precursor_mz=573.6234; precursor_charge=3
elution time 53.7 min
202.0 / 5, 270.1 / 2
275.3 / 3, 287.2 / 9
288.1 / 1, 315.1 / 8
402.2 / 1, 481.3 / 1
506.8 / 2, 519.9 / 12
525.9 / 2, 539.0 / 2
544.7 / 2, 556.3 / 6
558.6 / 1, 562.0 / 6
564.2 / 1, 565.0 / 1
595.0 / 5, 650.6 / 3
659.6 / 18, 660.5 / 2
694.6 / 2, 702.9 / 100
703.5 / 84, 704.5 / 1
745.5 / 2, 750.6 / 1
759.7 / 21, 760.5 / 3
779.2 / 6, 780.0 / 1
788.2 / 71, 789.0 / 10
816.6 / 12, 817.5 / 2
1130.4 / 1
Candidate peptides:
1) SGGLSENLTDQQVDKK - 0.99
Elemental formula: C70H119N21O29 | Calculated monoisotopic mass: 1717.8483 Da | Error: +0.1 ppm | Matched intensity: 64%
What each peak is:
m/z 702.9: y12^2
m/z 788.2: y14^2
m/z 759.7: y13^2
m/z 659.6: y11^2
m/z 519.9: y14-18^3
m/z 816.6: y15^2
m/z 287.2: a4
m/z 315.1: b4
m/z 202.0: b3
m/z 595.0: y10^2
m/z 275.3: y2
m/z 525.9: y14^3

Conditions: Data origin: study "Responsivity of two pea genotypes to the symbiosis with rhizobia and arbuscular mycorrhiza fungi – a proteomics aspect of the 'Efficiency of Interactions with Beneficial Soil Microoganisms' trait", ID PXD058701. The sample was sourced from Lathyrus oleraceus. The study compares root proteome responses of a highly symbiotically responsive pea genotype (k-8274) and a low-responsive genotype (k-3358) grown in non-sterile soil. Plants were left uninoculated, given mineral nitrogen, inoculated with rhizobia, or co-inoculated with rhizobia and arbuscular mycorrhizal fungi, and roots were harvested after four weeks. This deposit holds only a subset of runs (control and rhizobia plus AMF). Sample conditions: strain: k-3358 (low responsive); material: root; treatment: non-inoculated control; time: 4 weeks growth; medium: non-sterile soil. The protease used was trypsin. The spectra come from LTQ Orbitrap, and fragmentation was by CID. Fragment tolerance: 0.5 m/z.